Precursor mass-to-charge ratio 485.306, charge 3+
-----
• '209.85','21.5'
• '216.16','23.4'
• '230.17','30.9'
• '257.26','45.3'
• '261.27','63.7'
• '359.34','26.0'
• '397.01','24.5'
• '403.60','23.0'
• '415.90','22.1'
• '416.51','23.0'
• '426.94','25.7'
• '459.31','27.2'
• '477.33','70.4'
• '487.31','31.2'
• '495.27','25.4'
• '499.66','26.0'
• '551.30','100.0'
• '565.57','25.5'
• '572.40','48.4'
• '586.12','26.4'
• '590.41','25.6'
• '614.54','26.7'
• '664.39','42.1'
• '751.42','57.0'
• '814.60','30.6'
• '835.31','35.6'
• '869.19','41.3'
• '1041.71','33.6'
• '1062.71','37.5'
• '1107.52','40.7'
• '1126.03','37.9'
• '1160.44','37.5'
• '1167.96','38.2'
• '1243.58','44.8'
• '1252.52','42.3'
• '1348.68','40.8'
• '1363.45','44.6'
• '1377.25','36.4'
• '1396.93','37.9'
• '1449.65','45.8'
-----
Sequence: (+229.16)-GYTLSLLTK(+229.16) (prob. 99%)
Modifications: a TMT 6/10/11-plex tag on the N-terminus and a TMT 6/10/11-plex tag on K9 | Explained intensity: 27% | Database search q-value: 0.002 | Source protein: Plastin-3 (MGAL_10B016256, A0A8B6C763) | Location: 492-500 | Organism: Mytilus galloprovincialis
Ion assignments: {"230.17": "whole tag", "459.31": "y2-H2O", "477.33": "y2", "551.30": "b3", "572.40": "y3-H2O", "590.41": "y3", "664.39": "b4", "751.42": "b5"}

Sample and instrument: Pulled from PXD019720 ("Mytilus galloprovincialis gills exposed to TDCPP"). organism=Mytilus galloprovincialis. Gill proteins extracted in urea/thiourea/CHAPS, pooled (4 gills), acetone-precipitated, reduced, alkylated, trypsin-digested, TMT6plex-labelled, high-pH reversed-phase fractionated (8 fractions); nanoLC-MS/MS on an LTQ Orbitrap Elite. Sample details: run type: fraction series; material: gills; mixed conditions: control, solvent control (acetone) and TDCPP 10 µg/L at 7 and 28 days; extract: high pH reversed-phase peptide fraction; fraction: fraction 8. The digest was prepared with trypsin. The instrument was LTQ Orbitrap Elite.